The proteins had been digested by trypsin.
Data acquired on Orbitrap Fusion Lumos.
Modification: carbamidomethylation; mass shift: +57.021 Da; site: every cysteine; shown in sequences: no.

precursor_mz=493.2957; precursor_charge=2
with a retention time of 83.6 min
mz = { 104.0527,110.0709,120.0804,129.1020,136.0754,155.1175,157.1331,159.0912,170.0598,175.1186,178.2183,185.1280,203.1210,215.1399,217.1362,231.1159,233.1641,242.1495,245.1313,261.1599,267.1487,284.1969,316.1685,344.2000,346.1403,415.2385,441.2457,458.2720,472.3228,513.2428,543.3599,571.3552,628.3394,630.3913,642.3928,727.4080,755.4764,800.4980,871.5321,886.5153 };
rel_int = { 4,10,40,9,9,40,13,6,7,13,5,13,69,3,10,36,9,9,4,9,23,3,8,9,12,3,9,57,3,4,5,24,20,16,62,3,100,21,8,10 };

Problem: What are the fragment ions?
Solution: 175.1186 [y1+ +R] | 458.2720 [y4+ +PSV] | 571.3552 [y5+ +L] | 642.3928 [y6+ +A] | 755.4764 [y7+ +L] | 886.5153 [y8+ +M] | 231.1159 [b2+ +VM] | 344.2000 [b3+ +L] | 415.2385 [b4+ +A] | 441.2457 [y4-NH3+] | 203.1210 [a2+] | 217.1362 [int ML-CO] | 245.1313 [int ML] | 316.1685 [int MLA] | 104.0527 [imm(M)]

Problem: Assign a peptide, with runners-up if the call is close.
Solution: VMLALPSVR
Confidence in the match: 99%
Likely interfering peptide: LAGLSAALLR, charge 2, m/z 492.81; its peaks: 185.1280 [b2+] | 242.1495 [b3+] | 472.3228 [y4+] | 543.3599 [y5+] | 630.3913 [y6+] | 800.4980 [y8+] | 871.5321 [y9+]